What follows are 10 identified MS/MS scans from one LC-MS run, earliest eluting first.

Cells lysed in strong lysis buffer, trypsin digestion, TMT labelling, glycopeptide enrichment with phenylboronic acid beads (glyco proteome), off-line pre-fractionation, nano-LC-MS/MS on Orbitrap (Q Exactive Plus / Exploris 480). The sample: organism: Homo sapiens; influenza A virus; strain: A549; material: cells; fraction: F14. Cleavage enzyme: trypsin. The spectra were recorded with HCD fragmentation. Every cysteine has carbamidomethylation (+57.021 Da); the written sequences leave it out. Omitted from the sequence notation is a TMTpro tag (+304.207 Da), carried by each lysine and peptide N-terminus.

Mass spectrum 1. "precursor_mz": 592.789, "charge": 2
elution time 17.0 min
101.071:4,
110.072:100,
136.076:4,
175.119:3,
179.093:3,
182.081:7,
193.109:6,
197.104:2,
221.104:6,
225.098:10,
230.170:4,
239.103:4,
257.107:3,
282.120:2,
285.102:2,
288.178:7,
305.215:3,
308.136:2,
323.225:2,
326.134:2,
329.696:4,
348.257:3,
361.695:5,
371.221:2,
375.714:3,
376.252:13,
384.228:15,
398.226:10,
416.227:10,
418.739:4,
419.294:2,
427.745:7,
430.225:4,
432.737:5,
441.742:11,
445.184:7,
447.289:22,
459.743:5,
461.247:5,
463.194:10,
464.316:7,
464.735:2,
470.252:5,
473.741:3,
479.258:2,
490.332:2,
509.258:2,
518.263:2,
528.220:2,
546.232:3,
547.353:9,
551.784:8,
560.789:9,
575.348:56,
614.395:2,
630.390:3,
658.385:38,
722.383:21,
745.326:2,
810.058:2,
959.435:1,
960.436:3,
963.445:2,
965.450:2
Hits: {"AAQM[Oxidation]HSGY": 0.99}
Calculated monoisotopic mass: 1183.5616 Da | Source protein: RNA-binding protein 14 (RBM14, Q96PK6) | Position in protein: 658-665 | Observed mass: 1183.563 Da
Fragment ions: 182.081: y1+ | 239.103: y2+ | 326.134: y3+ | 463.194: y4+ | 376.252: b1+ | 447.289: b2+ | 575.348: b3+ | 722.383: b4+ | 430.225: b5++ | 473.741: b6++ | 445.184: y4-H2O+ | 546.232: y5-CH4SO+ | 745.326: y7-CH4SO+ | 658.385: b4-CH4SO+ | 464.735: b6-H2O++ | 348.257: a1+ | 419.294: a2+ | 547.353: a3+ | 560.789: prec-CH4SO++ | 197.104: HS-CO internal | 225.098: HS internal | 257.107: M[Oxidation]H-CO internal | 282.120: HSG internal | 285.102: M[Oxidation]H internal | 101.071: immonium Q | 110.072: immonium H | 136.076: immonium Y | 305.215: tag ion

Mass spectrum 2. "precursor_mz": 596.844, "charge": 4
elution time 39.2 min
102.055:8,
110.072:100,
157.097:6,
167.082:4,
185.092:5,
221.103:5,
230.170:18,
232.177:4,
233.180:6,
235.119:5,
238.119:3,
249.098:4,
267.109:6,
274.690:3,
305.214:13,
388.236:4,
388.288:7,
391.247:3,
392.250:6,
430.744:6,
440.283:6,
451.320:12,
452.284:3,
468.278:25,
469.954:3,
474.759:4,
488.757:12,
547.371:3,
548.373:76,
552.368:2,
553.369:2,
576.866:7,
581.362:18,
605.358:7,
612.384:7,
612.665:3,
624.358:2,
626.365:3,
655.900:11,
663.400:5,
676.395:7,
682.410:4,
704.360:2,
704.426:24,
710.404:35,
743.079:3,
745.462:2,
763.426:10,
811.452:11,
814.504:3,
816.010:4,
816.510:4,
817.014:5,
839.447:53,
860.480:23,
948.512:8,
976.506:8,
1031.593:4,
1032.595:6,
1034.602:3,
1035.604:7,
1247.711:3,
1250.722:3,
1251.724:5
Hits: {"YLEEHPSAGKDPK picked at isotope +1": 0.99}
Calculated monoisotopic mass: 2382.3365 Da | Source protein: Nucleoprotein (NP, A0A3G2CFP0) | Position in protein: 78-90 | Observed mass: 2383.347 Da (M+1 peak)
Fragment ions: 451.320: y1+ | 548.373: y2+ | 274.690: y2++ | 663.400: y3+ | 576.866: y5++ | 612.384: y6++ | 655.900: y7++ | 704.426: y8++ | 469.954: y8+++ | 468.278: b1+ | 581.362: b2+ | 710.404: b3+ | 839.447: b4+ | 976.506: b5+ | 488.757: b5++ | 612.665: b11+++ | 440.283: a1+ | 553.369: a2+ | 682.410: a3+ | 811.452: a4+ | 948.512: a5+ | 157.097: PS-CO internal | 167.082: PS-H2O internal | 185.092: PS internal | 235.119: HP internal | 249.098: EH-H2O internal | 267.109: EH internal | 605.358: GKD internal | 676.395: AGKD internal | 860.480: PSAGKD internal | 102.055: immonium E | 110.072: immonium H | 305.214: tag ion

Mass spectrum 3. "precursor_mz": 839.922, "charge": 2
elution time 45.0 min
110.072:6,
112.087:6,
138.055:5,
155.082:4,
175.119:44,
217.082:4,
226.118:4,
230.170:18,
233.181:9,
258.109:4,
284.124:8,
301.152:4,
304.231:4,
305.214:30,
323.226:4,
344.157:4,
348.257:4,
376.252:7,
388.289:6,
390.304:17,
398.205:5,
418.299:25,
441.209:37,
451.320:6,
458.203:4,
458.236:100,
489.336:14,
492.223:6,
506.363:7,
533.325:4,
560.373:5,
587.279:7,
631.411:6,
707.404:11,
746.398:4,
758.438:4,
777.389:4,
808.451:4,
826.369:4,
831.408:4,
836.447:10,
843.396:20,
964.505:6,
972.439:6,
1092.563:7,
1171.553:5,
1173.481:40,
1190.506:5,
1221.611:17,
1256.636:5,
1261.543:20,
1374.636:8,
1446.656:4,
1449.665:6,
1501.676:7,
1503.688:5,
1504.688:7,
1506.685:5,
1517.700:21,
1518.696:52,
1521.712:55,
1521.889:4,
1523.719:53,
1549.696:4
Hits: {"LAW[Dioxidation]EQQEPGER": 0.90}
Calculated monoisotopic mass: 1677.8283 Da | Source protein: Ribosome biogenesis protein BOP1 (BOP1, Q14137) | Position in protein: 328-338 | Observed mass: 1677.829 Da
Fragment ions: 175.119: y1+ | 458.236: y4+ | 587.279: y5+ | 843.396: y7+ | 972.439: y8+ | 1190.506: y9+ | 1261.543: y10+ | 418.299: b1+ | 489.336: b2+ | 707.404: b3+ | 836.447: b4+ | 964.505: b5+ | 1092.563: b6+ | 1221.611: b7+ | 344.157: y3-NH3+ | 441.209: y4-NH3+ | 826.369: y7-NH3+ | 1173.481: y9-NH3+ | 390.304: a1+ | 808.451: a4+ | 831.408: prec-NH3++ | 155.082: PG internal | 258.109: EQ internal | 284.124: EPG internal | 112.087: immonium R-NH3 | 305.214: tag ion

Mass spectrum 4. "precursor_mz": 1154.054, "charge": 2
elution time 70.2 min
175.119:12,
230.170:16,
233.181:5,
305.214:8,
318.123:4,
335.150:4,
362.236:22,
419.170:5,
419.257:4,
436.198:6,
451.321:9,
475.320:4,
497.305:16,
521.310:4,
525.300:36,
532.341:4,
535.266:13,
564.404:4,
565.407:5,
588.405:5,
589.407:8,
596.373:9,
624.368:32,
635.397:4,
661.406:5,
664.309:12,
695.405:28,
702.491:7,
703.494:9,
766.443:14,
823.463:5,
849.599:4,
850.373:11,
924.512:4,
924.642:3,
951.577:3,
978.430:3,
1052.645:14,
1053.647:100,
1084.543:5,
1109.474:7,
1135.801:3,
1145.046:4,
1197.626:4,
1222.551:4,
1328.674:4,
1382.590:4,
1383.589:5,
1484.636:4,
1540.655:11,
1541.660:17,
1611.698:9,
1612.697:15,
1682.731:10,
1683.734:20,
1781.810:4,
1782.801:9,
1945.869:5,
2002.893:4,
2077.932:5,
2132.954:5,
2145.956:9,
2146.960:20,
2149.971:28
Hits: {"GYVAAGTCLMQGEEVTCR picked at isotope +1": 0.99}
Calculated monoisotopic mass: 2305.0826 Da | Source protein: Cleavage and polyadenylation specificity factor subunit 1 (CPSF1, Q10570) | Position in protein: 1119-1136 | Observed mass: 2306.093 Da (M+1 peak)
Fragment ions: 175.119: y1+ | 335.150: y2+ | 436.198: y3+ | 535.266: y4+ | 664.309: y5+ | 850.373: y7+ | 978.430: y8+ | 1109.474: y9+ | 1222.551: y10+ | 1382.590: y11+ | 1540.655: y13+ | 1611.698: y14+ | 1682.731: y15+ | 1781.810: y16+ | 362.236: b1+ | 525.300: b2+ | 624.368: b3+ | 695.405: b4+ | 766.443: b5+ | 823.463: b6+ | 924.512: b7+ | 1084.543: b8+ | 1197.626: b9+ | 1328.674: b10+ | 318.123: y2-NH3+ | 419.170: y3-NH3+ | 497.305: a2+ | 596.373: a3+ | 1145.046: prec-NH3++ | 305.214: tag ion | 1383.589: y11+ isotope | 1541.660: y13+ isotope | 1612.697: y14+ isotope | 1683.734: y15+ isotope | 1782.801: y16+ isotope

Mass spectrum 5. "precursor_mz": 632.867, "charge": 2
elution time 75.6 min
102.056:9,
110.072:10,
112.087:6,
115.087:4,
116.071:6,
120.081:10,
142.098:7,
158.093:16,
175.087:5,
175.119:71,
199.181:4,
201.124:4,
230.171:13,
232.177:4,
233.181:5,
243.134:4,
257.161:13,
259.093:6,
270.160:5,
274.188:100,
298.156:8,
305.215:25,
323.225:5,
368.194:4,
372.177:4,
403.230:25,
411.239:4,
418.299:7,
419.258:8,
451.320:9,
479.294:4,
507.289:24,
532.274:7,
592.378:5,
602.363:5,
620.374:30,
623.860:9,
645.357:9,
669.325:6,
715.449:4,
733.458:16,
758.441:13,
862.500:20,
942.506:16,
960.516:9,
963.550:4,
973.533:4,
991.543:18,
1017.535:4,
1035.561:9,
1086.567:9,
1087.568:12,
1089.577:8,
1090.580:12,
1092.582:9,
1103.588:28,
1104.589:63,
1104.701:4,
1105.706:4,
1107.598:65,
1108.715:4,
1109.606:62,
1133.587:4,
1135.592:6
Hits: {"W[Oxidation]LIEEVR": 0.90}
Calculated monoisotopic mass: 1263.7148 Da | Observed mass: 1263.719 Da
Fragment ions: 175.119: y1+ | 274.188: y2+ | 403.230: y3+ | 532.274: y4+ | 645.357: y5+ | 758.441: y6+ | 507.289: b1+ | 620.374: b2+ | 733.458: b3+ | 862.500: b4+ | 991.543: b5+ | 158.093: y1-NH3+ | 257.161: y2-NH3+ | 602.363: b2-H2O+ | 715.449: b3-H2O+ | 973.533: b5-H2O+ | 479.294: a1+ | 592.378: a2+ | 963.550: a5+ | 623.860: prec-H2O++ | 243.134: IE internal | 259.093: EE internal | 372.177: IEE internal | 102.056: immonium E | 112.087: immonium R-NH3 | 305.215: tag ion

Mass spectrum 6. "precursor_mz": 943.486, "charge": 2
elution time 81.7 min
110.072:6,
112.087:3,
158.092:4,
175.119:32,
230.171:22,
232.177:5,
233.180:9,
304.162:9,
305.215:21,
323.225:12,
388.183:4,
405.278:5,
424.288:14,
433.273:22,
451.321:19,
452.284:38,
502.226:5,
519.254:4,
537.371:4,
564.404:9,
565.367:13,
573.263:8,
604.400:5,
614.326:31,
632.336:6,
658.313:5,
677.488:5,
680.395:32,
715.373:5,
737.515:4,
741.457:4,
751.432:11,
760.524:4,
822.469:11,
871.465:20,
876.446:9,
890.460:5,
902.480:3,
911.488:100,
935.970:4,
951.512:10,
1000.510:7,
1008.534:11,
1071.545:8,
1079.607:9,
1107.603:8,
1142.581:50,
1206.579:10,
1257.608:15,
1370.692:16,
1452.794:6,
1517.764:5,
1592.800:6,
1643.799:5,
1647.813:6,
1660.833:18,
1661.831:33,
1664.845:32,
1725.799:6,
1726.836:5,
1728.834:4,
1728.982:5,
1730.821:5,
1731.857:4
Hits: {"FIDAAEGVM[Oxidation]LNTER": 0.99}
Calculated monoisotopic mass: 1884.9576 Da | Source protein: 116 kDa U5 small nuclear ribonucleoprotein component (EFTUD2, Q15029) | Position in protein: 228-241 | Observed mass: 1884.957 Da
Fragment ions: 175.119: y1+ | 304.162: y2+ | 519.254: y4+ | 632.336: y5+ | 1206.579: y11+ | 452.284: b1+ | 565.367: b2+ | 680.395: b3+ | 751.432: b4+ | 822.469: b5+ | 951.512: b6+ | 1008.534: b7+ | 1107.603: b8+ | 158.092: y1-NH3+ | 388.183: y3-NH3+ | 502.226: y4-NH3+ | 614.326: y5-H2O+ | 715.373: y6-CH4SO+ | 871.465: y8-CH4SO+ | 1000.510: y9-CH4SO+ | 1071.545: y10-CH4SO+ | 1142.581: y11-CH4SO+ | 1257.608: y12-CH4SO+ | 1370.692: y13-CH4SO+ | 424.288: a1+ | 537.371: a2+ | 1079.607: a8+ | 911.488: prec-CH4SO++ | 112.087: immonium R-NH3 | 305.215: tag ion

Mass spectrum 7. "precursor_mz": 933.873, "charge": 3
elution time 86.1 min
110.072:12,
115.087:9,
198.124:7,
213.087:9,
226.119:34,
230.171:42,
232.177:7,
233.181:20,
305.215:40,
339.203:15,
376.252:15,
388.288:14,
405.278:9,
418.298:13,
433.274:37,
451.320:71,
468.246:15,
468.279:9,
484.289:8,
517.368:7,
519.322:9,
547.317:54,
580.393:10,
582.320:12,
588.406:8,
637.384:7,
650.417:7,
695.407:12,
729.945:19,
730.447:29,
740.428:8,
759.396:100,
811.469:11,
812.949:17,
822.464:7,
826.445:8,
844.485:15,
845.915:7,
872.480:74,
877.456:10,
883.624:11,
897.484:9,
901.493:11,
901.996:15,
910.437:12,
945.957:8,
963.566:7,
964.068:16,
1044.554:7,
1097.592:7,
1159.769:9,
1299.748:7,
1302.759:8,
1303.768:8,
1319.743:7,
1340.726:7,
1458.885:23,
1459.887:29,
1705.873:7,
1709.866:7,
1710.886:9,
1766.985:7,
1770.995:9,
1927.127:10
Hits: {"QNPDIPQLEPSDYLKK picked at isotope +2": 0.99}
Calculated monoisotopic mass: 2796.5843 Da | Source protein: Peroxisomal bifunctional enzyme (EHHADH, Q08426) | Position in protein: 685-700 | Observed mass: 2798.597 Da (M+2 peak)
Fragment ions: 451.320: y1+ | 883.624: y2+ | 1159.769: y4+ | 580.393: y4++ | 1458.885: y7+ | 729.945: y7++ | 963.566: y11++ | 433.274: b1+ | 547.317: b2+ | 759.396: b4+ | 872.480: b5+ | 1097.592: b7+ | 405.278: a1+ | 519.322: a2+ | 844.485: a5+ | 198.124: PQ-CO internal | 213.087: PD internal | 226.119: PQ internal | 339.203: IPQ internal | 468.246: PQLE internal | 305.215: tag ion | 730.447: y7++ isotope | 964.068: y11++ isotope | 1459.887: y7+ isotope

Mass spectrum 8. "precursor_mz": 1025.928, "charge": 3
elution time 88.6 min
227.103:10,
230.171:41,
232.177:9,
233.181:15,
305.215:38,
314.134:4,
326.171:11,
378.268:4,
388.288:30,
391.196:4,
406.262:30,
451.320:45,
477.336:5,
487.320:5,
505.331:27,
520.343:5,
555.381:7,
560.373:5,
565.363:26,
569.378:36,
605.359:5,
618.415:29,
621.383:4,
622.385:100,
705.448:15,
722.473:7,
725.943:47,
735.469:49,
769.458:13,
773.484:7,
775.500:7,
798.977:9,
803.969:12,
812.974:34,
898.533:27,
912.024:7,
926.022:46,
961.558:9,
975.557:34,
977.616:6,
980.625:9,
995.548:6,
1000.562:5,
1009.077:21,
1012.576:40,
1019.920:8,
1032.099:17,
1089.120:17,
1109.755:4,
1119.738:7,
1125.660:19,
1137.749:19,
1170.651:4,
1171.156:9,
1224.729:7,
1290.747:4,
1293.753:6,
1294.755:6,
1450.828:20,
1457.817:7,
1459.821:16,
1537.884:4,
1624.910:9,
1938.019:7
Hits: {"TVLSKPTDSSPEVINYLGNK picked at isotope +1": 0.99}
Calculated monoisotopic mass: 3073.7481 Da | Source protein: Serine/threonine-protein kinase SMG1 (SMG1, Q96Q15) | Position in protein: 1170-1189 | Observed mass: 3074.762 Da (M+1 peak)
Fragment ions: 451.320: y1+ | 565.363: y2+ | 622.385: y3+ | 735.469: y4+ | 898.533: y5+ | 1012.576: y6+ | 1125.660: y7+ | 1224.729: y8+ | 1450.828: y10+ | 1938.019: y15+ | 406.262: b1+ | 505.331: b2+ | 618.415: b3+ | 705.448: b4+ | 1137.749: b5+ | 569.378: b5++ | 725.943: b8++ | 769.458: b9++ | 812.974: b10++ | 926.022: b12++ | 975.557: b13++ | 1032.099: b14++ | 1089.120: b15++ | 1170.651: b16++ | 605.359: y3-NH3+ | 995.548: y6-NH3+ | 487.320: b2-H2O+ | 1119.738: b5-H2O+ | 560.373: b5-H2O++ | 803.969: b10-H2O++ | 378.268: a1+ | 477.336: a2+ | 1109.755: a5+ | 1019.920: prec-NH3+++ | 1537.884: prec++ | 227.103: PE internal | 314.134: PTD internal | 326.171: PEV internal | 391.196: INY internal | 520.343: SK internal | 305.215: tag ion | 1171.156: b16++ isotope

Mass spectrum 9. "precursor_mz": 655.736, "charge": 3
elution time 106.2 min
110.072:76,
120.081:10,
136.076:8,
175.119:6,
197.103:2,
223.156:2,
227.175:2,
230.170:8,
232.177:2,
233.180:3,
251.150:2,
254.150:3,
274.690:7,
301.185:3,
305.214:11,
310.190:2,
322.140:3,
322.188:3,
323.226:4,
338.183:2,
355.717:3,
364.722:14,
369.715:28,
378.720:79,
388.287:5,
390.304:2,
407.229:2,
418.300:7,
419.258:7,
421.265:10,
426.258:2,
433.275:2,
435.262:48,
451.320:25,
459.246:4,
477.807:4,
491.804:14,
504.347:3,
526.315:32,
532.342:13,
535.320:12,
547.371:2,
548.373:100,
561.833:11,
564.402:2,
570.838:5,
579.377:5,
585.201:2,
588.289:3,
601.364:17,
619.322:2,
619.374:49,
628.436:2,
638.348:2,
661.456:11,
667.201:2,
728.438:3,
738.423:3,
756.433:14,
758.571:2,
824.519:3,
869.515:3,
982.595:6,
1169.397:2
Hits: {"NISHLISAYLPK picked at isotope +1": 0.99}
Calculated monoisotopic mass: 1963.1752 Da | Source protein: Small subunit processome component 20 homolog (UTP20, O75691) | Position in protein: 1107-1118 | Observed mass: 1964.186 Da (M+1 peak)
Fragment ions: 451.320: y1+ | 548.373: y2+ | 274.690: y2++ | 661.456: y3+ | 824.519: y4+ | 419.258: b1+ | 532.342: b2+ | 619.374: b3+ | 756.433: b4+ | 378.720: b4++ | 869.515: b5+ | 435.262: b5++ | 982.595: b6+ | 491.804: b6++ | 535.320: b7++ | 570.838: b8++ | 601.364: b3-H2O+ | 738.423: b4-H2O+ | 369.715: b4-H2O++ | 426.258: b5-H2O++ | 526.315: b7-H2O++ | 561.833: b8-H2O++ | 504.347: a2+ | 728.438: a4+ | 223.156: HL-CO internal | 227.175: LI internal | 251.150: HL internal | 322.140: SAY internal | 338.183: ISH internal | 110.072: immonium H | 136.076: immonium Y | 305.214: tag ion

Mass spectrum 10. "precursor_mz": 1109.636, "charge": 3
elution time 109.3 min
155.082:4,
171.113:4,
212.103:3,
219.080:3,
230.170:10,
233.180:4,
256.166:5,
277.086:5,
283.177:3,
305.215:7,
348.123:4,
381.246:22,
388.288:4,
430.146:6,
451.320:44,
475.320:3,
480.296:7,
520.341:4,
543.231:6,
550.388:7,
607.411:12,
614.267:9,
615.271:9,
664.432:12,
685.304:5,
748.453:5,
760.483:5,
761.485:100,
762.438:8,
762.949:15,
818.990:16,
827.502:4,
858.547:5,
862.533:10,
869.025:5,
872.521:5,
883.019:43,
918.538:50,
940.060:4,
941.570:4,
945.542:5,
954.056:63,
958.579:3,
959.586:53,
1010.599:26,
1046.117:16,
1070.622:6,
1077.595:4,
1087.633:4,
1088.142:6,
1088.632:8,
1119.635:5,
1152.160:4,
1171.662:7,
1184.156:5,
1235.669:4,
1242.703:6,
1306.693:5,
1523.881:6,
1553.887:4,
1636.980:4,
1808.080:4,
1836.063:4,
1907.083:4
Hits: {"GLQVRPAPLSAELQAALAM[Oxidation]EPTPGGVK picked at isotope +1": 0.99}
Calculated monoisotopic mass: 3324.8725 Da | Source protein: Diphosphomevalonate decarboxylase (MVD, P53602) | Position in protein: 342-368 | Observed mass: 3325.886 Da (M+1 peak)
Fragment ions: 451.320: y1+ | 550.388: y2+ | 607.411: y3+ | 664.432: y4+ | 761.485: y5+ | 381.246: y5++ | 862.533: y6+ | 959.586: y7+ | 480.296: y7++ | 1088.632: y8+ | 1235.669: y9+ | 1306.693: y10+ | 475.320: b2+ | 858.547: b5+ | 1523.881: b12+ | 1636.980: b13+ | 818.990: b13++ | 883.019: b14++ | 1836.063: b15+ | 918.538: b15++ | 954.056: b16++ | 1010.599: b17++ | 1046.117: b18++ | 1119.635: b19++ | 1184.156: b20++ | 941.570: y7-H2O+ | 1070.622: y8-H2O+ | 1171.662: y9-CH4SO+ | 1242.703: y10-CH4SO+ | 945.542: b16-NH3++ | 1808.080: a15+ | 155.082: PG internal | 212.103: PGG internal | 219.080: AM[Oxidation] internal | 256.166: AAL internal | 277.086: M[Oxidation]E internal | 348.123: AM[Oxidation]E internal | 305.215: tag ion